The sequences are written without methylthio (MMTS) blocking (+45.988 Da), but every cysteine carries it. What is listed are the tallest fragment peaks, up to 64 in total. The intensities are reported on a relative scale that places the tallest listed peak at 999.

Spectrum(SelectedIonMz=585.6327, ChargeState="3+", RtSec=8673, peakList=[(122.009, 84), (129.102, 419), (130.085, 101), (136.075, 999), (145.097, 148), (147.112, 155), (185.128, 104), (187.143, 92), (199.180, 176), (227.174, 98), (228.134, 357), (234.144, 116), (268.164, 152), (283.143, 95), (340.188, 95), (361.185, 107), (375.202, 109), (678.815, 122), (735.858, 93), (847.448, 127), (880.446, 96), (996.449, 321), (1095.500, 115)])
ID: ATLLNFVCDKEIQSK [0.90]
Modified residues: only the fixed ones; Chemical formula: C76H127N19O24S2; Calculated mass: 1753.8743 Da; Mass error: +1.1 ppm; Backbone bonds with an ion: 5 of 14; Source protein: Mannose 6-phosphate receptor-like protein 1 (MRL1, Q06815); Residues: 190-204; Protein's organism: Saccharomyces cerevisiae
Peaks accounted for: y1 at 147.112 | y2 at 234.144 | y7 at 847.448 | y8 at 996.449 | y11++ at 678.815 | y1-H2O at 129.102 | y1-NH3 at 130.085 | b3-H2O at 268.164 | a2 at 145.097 | internal NFV at 361.185 | internal LNF at 375.202

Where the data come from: Species sampled: Saccharomyces cerevisiae. The sample: material: whole cell lysate, affinity pulldown eluate; medium: YPD; time: mid-exponential phase. Digested with trypsin. Which instrument? Q Exactive.